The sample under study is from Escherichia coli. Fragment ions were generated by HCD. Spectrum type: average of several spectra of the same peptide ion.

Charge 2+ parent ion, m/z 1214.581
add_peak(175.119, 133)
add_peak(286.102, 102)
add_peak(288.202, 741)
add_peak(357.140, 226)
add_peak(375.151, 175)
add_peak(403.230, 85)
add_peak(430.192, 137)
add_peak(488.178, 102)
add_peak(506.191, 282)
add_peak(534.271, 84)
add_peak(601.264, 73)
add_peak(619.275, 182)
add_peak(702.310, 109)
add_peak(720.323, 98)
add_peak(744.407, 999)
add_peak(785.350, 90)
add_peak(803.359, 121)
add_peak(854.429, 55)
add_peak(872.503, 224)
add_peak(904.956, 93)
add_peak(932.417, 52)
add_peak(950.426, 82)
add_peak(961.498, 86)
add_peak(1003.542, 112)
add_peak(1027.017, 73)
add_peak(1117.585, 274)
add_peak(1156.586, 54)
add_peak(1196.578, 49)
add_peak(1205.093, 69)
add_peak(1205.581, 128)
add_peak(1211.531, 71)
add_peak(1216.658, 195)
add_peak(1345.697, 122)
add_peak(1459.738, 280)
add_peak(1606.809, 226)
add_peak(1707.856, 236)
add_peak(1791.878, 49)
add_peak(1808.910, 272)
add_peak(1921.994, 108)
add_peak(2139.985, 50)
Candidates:
  N[Deamidated]STAMLTTFN[Deamidated]EVNMKPIMDLR	0.99
Modifications: deamidation on N1 and deamidation on N10
Formula: C103H170N26O35S3
Intensity explained: 70%
Cleavages seen: 14 of 20
Organism: Escherichia coli
Order not shown by the fragments: N1-A4, T8-N10, P16-I17
Identified fragments: 744.407 y6; 288.202 y2; 506.191 b5; 1117.585 y9; 357.140 b4-H2O; 872.503 y7; 1216.658 y10; 619.275 b6; 375.151 b4; 175.119 y1; 1205.581 precursor-H2O 2+; 1345.697 y11; 803.359 b8-H2O; 1003.542 y8; 702.310 b7-H2O; 488.178 b5-H2O; 286.102 b3-H2O; 720.323 b7; 403.230 y3; 534.271 y4; 950.426 b9-H2O; 601.264 b6-H2O; 1791.878 y15-H2O